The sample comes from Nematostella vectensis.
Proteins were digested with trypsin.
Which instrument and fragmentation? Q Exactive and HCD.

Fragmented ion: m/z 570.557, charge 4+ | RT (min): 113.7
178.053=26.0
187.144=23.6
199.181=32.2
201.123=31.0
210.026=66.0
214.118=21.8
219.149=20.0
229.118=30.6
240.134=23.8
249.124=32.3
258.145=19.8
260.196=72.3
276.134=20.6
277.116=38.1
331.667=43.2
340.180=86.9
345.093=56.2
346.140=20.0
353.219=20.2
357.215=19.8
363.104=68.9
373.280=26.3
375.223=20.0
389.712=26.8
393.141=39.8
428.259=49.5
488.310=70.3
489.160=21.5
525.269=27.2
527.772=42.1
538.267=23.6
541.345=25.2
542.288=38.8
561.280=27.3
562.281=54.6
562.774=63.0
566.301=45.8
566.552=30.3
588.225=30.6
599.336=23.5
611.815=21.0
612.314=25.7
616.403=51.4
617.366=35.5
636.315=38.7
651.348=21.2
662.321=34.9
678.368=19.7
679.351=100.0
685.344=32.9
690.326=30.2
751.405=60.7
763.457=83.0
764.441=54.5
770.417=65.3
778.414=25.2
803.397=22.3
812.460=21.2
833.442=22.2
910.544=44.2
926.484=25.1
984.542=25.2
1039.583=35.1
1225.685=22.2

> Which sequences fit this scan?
{"KANVEHVFESVEFFKDLLK": "99%"}

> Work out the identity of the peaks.
679.351 -> b6 | 340.180 -> b6^2 | 763.457 -> y6 | 260.196 -> y2 | 488.310 -> y4 | 562.774 -> b10-NH3^2 | 751.405 -> y12^2 | 562.281 -> b10-H2O^2 | 616.403 -> y5 | 566.301 -> parent-NH3^4 | 910.544 -> y7 | 331.667 -> b6-NH3^2 | 527.772 -> b9^2 | 542.288 -> b5 | 636.315 -> b16^3 | 277.116 -> int FE | 1039.583 -> y8 | 662.321 -> b6-NH3 | 685.344 -> b12^2 | 249.124 -> int FE-CO | 201.123 -> int VE-CO | 229.118 -> int VE | 566.552 -> parent-NH3^4 M+1 | 525.269 -> b5-NH3 | 389.712 -> b7^2 | 373.280 -> y3 | 612.314 -> b11-NH3^2 | 778.414 -> b7 | 187.144 -> y3^2 | 538.267 -> int FFKD | 1225.685 -> y10 | 214.118 -> int NV | 611.815 -> b11-H2O^2 | 357.215 -> int KDL

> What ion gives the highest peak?
Identity of m/z 679.351: b6 - the first 6 residues (KANVEH), charge 1+.

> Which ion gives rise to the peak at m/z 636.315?
That peak, m/z 636.315, is b16^3: the first 16 residues (KANVEHVFESVEFFKD), charge 3+.